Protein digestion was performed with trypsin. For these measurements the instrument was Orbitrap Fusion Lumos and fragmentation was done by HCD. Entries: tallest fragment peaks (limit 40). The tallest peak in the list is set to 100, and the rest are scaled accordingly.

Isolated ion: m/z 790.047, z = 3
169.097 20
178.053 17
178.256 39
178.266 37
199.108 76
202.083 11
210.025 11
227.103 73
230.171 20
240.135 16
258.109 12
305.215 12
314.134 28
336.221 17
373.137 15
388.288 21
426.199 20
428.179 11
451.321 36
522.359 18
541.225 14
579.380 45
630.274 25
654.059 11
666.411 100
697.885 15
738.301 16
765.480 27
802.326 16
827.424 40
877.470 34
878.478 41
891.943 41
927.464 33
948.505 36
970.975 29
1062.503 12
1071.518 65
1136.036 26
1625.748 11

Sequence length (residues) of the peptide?
Its length is 20 residues.

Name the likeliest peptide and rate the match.
PESNSAEGSDRSEEQVSGAK(+304.21)
Assignment confidence: 99%

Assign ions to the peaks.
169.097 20 ?
178.053 17 ?
178.256 39 ?
178.266 37 ?
199.108 76 a2
202.083 11 internal SN
210.025 11 ?
227.103 73 b2
230.171 20 ?
240.135 16 ?
258.109 12 internal EQ
305.215 12 tag ion
314.134 28 b3
336.221 17 ?
373.137 15 ?
388.288 21 ?
426.199 20 ?
428.179 11 b4
451.321 36 y1
522.359 18 y2
541.225 14 ?
579.380 45 y3
630.274 25 ?
654.059 11 ?
666.411 100 y4
697.885 15 y10 2+
738.301 16 b14 2+
765.480 27 y5
802.326 16 b15 2+
827.424 40 y13 2+
877.470 34 ?
878.478 41 ?
891.943 41 y14 2+
927.464 33 y15 2+
948.505 36 ?
970.975 29 y16 2+
1062.503 12 y18-H2O 2+
1071.518 65 y18 2+
1136.036 26 y19 2+
1625.748 11 ?

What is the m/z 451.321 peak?
You are looking at y1 at m/z 451.321, which corresponds to the last residue (K), charge 1+.

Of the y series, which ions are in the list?
y1, y2, y3, y4, y5, y10, y13, y14, y15, y16, y18 and y19.